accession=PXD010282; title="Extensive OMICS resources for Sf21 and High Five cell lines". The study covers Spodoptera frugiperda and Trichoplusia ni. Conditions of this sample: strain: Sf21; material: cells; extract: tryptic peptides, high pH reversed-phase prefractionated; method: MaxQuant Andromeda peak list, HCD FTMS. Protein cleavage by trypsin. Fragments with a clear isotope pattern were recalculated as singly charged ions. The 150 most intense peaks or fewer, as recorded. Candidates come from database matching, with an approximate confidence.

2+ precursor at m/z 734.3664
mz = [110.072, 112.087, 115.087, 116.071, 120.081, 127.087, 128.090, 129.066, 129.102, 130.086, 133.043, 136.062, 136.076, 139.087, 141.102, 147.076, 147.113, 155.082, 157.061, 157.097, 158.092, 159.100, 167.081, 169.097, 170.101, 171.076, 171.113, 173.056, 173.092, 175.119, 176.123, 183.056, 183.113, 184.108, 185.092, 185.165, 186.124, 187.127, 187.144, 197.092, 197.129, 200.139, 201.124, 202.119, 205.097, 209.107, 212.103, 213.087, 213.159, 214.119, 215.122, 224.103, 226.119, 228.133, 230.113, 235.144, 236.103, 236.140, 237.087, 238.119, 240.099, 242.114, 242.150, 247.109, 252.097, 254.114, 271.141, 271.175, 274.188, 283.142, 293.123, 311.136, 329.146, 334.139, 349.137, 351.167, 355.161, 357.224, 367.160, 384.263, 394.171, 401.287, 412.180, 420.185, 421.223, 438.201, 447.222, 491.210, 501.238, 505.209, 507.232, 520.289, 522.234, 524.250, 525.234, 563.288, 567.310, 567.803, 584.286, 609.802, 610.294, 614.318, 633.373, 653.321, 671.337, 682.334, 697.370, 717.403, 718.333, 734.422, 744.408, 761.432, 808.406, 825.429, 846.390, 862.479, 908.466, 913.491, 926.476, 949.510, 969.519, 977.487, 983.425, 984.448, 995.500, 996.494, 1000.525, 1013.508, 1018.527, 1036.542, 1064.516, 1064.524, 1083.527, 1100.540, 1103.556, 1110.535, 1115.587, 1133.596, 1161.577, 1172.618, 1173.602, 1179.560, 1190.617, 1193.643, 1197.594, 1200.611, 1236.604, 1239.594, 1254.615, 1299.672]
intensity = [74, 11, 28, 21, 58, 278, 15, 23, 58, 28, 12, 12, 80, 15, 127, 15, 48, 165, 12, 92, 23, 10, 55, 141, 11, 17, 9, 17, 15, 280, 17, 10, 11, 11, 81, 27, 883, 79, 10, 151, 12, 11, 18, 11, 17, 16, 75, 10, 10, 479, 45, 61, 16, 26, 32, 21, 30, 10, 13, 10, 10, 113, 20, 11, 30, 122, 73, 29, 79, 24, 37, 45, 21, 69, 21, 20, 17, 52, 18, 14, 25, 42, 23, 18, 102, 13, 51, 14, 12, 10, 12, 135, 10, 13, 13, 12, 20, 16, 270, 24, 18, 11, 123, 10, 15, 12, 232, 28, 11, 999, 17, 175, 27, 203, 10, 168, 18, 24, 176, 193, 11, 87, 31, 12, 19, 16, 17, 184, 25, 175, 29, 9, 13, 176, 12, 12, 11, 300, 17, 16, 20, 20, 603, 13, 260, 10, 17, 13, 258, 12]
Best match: NVGPSSTQLYM[Oxidation]VR
ID confidence: 0.99
Chemical formula: C62H102N18O21S
Mass error: -0.4 ppm
Matched intensity: 70%
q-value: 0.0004
Precursor neutral mass: 1466.718 Da
Stretches of unproven order: N1-V2
What each peak is: {"112.087": "immonium R-NH3", "127.087": "GP-CO internal", "128.090": "GP-CO internal iso1", "129.102": "VG-CO internal", "136.076": "immonium Y", "155.082": "GP internal", "157.097": "VG internal", "158.092": "y1-NH3", "167.081": "PS-H2O internal", "175.119": "y1", "176.123": "y1 iso1", "185.092": "PS internal", "186.124": "a2", "187.127": "a2 iso1", "197.092": "b2-NH3", "202.119": "TQ-CO internal", "212.103": "TQ-H2O internal", "214.119": "b2", "215.122": "b2 iso1", "224.103": "GPS-H2O internal", "230.113": "TQ internal", "242.114": "GPS internal", "242.150": "QL internal", "247.109": "M[Oxidation]V internal", "254.114": "b3-NH3", "271.141": "b3", "274.188": "y2", "329.146": "GPSS internal", "351.167": "b4-NH3", "357.224": "y3-CH4SO", "421.223": "y3", "438.201": "b5-NH3", "520.289": "y4-CH4SO", "524.250": "b6-H2O", "525.234": "b6-NH3", "584.286": "y4", "614.318": "PSSTQL internal", "633.373": "y5-CH4SO", "697.370": "y5", "761.432": "y6-CH4SO", "808.406": "y6-NH3", "825.429": "y6", "862.479": "y7-CH4SO", "908.466": "y7-H2O", "926.476": "y7", "949.510": "y8-CH4SO", "995.500": "y8-H2O", "1013.508": "y8", "1036.542": "y9-CH4SO", "1100.540": "y9", "1133.596": "y10-CH4SO", "1190.617": "y11-CH4SO", "1197.594": "y10", "1236.604": "y11-H2O", "1254.615": "y11"}